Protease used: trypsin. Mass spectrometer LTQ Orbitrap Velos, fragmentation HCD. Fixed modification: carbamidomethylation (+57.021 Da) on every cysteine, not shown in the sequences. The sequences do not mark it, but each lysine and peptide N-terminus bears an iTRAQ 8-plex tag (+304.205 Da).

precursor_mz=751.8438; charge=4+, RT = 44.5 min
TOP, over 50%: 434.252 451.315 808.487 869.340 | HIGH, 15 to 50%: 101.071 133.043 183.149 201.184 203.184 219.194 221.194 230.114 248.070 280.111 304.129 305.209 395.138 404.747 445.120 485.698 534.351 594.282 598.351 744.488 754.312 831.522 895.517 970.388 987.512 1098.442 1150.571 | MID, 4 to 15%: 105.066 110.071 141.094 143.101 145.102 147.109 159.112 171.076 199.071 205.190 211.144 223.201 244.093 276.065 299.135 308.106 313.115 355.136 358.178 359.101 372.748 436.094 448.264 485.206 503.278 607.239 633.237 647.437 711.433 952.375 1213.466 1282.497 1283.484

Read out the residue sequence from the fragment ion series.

Neutral mass 3003.346 Da (precursor m/z 751.8438, 4+).

y fragments, read from the C-terminus, starting with one water and one proton (19.018):
y1 451.315: +432.297 = K(+304.21)
y2 598.351: +147.036 = M(+15.99)
y3 711.433: +113.082 = L/I
y4 808.487: +97.054 = P
y5 895.517: +87.030 = S
Delta mass, final y ion to intact peptide (MH+): 2108.84 = a gap (residues unknown)

b series, read from the N-terminus, beginning at a proton (1.007):
b1 434.252: +433.245 = E with the terminal +304.21
b2 594.282: +160.030 = C(+57.02)
b3 754.312: +160.030 = C(+57.02)
b4 869.340: +115.028 = D
b5 970.388: +101.048 = T
b6 1098.442: +128.054 = Q
b7 1213.466: +115.024 = D

From b 1213.466, y 895.517 and the neutral mass: 896.38 = a gap (residues unknown)

Putting the steps together: ECCDTQD<896.38>SPLM(+15.99)K. This is not a full sequence. Each L may be isoleucine.

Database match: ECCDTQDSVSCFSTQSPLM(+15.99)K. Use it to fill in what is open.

SVSC(+57.02)FSTQ weighs 896.370, for the gap of 896.38.
The whole peptide comes to 3003.354 Da, against 3003.346 measured.

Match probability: 0.99
Fragment matches: {"101.071": "imm. Q", "133.043": "imm. C(cam)", "183.149": "int PL-CO", "211.144": "int PL", "230.114": "int TQ", "244.093": "int QD", "248.070": "int SC", "276.065": "int CD", "280.111": "int CF-CO", "305.209": "whole tag", "308.106": "int CF", "358.178": "int PLM(+15.99)", "372.748": "y4-CH4SO++", "395.138": "int SCF", "404.747": "y4++", "434.252": "b1", "436.094": "int CCD", "448.264": "y5++", "451.315": "y1", "534.351": "y2-CH4SO", "594.282": "b2", "598.351": "y2", "647.437": "y3-CH4SO", "711.433": "y3", "744.488": "y4-CH4SO", "754.312": "b3", "808.487": "y4", "831.522": "y5-CH4SO", "869.340": "b4", "895.517": "y5", "952.375": "b5-H2O", "970.388": "b5", "1098.442": "b6", "1213.466": "b7", "1282.497": "b8-H2O", "1283.484": "b8-NH3"}